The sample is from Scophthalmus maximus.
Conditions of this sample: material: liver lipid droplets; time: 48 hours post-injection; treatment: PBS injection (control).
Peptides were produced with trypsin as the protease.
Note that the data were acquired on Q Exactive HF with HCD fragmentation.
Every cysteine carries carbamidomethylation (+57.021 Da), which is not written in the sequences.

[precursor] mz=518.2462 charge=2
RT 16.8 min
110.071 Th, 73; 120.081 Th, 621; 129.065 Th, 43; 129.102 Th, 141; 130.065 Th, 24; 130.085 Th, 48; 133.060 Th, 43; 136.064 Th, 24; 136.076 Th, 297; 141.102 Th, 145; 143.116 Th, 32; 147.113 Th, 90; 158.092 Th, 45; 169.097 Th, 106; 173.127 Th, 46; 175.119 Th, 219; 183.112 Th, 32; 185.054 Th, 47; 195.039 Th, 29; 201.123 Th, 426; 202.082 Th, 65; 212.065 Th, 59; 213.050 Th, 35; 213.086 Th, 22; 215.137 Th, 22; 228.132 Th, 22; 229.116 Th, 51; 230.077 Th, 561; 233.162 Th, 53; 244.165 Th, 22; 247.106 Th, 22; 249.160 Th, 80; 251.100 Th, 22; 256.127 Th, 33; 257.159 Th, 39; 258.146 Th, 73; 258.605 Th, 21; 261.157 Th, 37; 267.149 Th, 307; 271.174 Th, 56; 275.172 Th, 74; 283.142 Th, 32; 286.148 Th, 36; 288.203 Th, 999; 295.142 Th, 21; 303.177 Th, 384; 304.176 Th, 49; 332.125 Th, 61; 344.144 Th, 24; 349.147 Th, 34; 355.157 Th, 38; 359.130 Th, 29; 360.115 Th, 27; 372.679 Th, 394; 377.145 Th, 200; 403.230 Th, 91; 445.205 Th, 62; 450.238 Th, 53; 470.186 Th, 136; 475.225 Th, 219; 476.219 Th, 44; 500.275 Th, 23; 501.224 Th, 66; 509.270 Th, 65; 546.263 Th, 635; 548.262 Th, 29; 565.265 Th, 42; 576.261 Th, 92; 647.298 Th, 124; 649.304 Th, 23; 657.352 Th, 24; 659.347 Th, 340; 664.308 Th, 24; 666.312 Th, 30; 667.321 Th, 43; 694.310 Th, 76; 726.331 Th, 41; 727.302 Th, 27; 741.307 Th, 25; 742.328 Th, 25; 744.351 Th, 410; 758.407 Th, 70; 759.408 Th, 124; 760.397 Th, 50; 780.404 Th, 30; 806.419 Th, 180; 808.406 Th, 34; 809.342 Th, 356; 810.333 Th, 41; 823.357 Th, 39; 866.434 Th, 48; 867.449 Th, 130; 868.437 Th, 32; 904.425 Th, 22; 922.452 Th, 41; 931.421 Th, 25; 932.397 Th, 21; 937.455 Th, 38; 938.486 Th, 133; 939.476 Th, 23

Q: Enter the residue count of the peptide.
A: Residue count: 9.

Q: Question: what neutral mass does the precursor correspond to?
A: 1034.478 Da = 2 × (m/z − 1.00728).

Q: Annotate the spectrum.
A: 175.119: y1 +R, 303.177: y2 +Q, 475.225: y4 +GD, 546.263: y5 +A, 659.347: y6 +L, 806.419: y7 +F, 230.077: b2 +DN, 377.145: b3 +F, 158.092: y1-NH3, 286.148: y2-NH3, 212.065: b2-H2O, 213.050: b2-NH3, 360.115: b3-NH3, 202.082: a2, 349.147: a3, 120.081: immonium F

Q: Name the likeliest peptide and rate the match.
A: DNFLAGDQR 99%

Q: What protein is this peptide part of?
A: VPS33B late endosome and lysosome associated (vps33b, A0A8D3CYQ7), residues 169 to 177 (other genes whose proteins hold it: 2).

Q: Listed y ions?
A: y1, y2, y4, y5, y6 and y7.

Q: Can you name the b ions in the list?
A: b2 and b3.

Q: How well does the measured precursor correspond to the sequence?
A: Compared with the calculated m/z (518.2463), the error amounts to -0.3 ppm.